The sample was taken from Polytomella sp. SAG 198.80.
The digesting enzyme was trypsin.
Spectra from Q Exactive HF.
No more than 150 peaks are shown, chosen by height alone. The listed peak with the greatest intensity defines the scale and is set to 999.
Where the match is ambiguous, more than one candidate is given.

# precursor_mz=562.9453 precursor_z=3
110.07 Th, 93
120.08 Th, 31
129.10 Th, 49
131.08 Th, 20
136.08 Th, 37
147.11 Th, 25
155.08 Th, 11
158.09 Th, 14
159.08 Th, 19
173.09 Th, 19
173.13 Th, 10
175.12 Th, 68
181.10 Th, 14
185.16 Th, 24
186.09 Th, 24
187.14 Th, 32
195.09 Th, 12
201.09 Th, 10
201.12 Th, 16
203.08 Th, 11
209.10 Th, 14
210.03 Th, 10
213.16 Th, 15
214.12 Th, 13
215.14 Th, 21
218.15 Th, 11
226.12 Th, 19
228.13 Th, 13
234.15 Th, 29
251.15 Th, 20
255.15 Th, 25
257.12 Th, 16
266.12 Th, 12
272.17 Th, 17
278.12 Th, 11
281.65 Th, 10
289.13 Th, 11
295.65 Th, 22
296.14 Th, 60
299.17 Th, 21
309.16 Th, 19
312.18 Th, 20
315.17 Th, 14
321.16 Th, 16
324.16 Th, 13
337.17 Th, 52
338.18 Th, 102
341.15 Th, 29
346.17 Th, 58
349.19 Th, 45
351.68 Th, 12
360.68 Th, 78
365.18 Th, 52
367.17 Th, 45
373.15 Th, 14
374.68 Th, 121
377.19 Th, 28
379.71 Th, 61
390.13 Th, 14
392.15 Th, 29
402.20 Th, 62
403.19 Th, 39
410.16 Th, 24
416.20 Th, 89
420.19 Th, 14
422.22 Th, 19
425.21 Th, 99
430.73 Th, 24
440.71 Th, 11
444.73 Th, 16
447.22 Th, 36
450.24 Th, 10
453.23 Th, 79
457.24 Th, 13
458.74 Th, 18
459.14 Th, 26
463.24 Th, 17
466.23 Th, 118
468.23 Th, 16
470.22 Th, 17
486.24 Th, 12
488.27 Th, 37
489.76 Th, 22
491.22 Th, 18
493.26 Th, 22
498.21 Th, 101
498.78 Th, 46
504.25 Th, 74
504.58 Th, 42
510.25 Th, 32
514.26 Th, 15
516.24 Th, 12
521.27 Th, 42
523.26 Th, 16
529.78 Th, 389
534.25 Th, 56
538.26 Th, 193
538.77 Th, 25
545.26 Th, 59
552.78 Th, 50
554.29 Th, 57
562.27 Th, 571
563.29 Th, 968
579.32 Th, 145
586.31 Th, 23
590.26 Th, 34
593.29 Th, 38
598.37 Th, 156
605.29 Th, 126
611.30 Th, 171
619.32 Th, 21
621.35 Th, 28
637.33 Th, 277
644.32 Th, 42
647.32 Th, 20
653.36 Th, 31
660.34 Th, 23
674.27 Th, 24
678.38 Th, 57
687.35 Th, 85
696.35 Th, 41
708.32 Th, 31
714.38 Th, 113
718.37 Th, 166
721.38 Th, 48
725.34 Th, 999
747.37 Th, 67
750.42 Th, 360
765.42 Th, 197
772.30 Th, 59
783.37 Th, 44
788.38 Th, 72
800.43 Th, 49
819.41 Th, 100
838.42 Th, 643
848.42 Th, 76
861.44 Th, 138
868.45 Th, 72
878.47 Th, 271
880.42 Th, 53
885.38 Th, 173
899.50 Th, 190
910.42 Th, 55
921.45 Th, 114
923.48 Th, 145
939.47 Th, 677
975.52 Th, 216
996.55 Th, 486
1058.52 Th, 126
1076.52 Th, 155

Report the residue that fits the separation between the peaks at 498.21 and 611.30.
Delta = 113.09; match: leucine or isoleucine (L/I) (residue mass 113.08).

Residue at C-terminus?
R, arginine.

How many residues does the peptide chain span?
A total of 15 residues.

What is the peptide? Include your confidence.
TGHAMLHTLYGQAMR, 99%

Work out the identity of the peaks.
110.07 is imm. H, 131.08 is a2, 136.08 is imm. Y, 158.09 is y1-NH3, 159.08 is b2, 175.12 is y1, 257.12 is GQA internal, 266.12 is GHA internal, 278.12 is b3-H2O, 289.13 is y2-NH3, 296.14 is b3, 367.17 is b4, 374.68 is b7²⁺, 377.19 is y3, 416.20 is b8-H2O²⁺, 420.19 is YGQA internal, 453.23 is HAML internal, 470.22 is a5, 498.21 is b5, 586.31 is y10-H2O²⁺, 593.29 is b6-H2O, 611.30 is b6, 687.35 is y12-H2O²⁺, 696.35 is y12²⁺, 708.32 is y6-NH3, 725.34 is y6, 838.42 is y7, 939.47 is y8, 1058.52 is y9-H2O, 1076.52 is y9

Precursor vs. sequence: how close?
Computed m/z 562.9449, giving +0.6 ppm error.